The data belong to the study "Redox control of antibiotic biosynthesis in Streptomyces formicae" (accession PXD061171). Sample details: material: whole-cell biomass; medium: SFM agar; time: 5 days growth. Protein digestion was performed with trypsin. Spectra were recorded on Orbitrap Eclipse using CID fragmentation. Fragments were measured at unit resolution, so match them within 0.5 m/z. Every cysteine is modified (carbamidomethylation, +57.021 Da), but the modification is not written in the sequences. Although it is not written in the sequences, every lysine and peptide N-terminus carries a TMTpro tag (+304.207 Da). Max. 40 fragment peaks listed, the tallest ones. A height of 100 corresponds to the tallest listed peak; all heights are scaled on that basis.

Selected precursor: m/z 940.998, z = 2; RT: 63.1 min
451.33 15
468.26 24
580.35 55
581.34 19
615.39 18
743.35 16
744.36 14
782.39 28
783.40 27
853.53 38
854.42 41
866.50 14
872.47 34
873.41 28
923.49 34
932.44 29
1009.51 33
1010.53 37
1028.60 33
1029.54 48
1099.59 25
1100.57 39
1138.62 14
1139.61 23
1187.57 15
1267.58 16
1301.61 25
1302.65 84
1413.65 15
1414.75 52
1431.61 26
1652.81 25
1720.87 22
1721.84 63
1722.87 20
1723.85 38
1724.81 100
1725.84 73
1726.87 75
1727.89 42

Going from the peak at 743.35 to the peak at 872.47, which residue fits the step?
Spacing 129.12 -> glutamate (E), residue mass 129.04.

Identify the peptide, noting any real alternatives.
1. YFQEGVASDEK (0.99)

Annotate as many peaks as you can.
580.35 = y2+, 854.42 = b4-H2O+, 853.53 = y5+, 1010.53 = b6-H2O+, 872.47 = b4+, 1009.51 = y7+, 1028.60 = b6+, 782.39 = y4+, 1301.61 = b9+, 1099.59 = b7+, 468.26 = b1+, 581.34 = y2+ isotope, 615.39 = b2+, 743.35 = b3+, 1413.65 = y10+ or b10-NH3+, 451.33 = y1+, 1138.62 = y8+

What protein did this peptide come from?
Inosine-5'-monophosphate dehydrogenase (guaB, A0A291QED6), residues 415 to 425.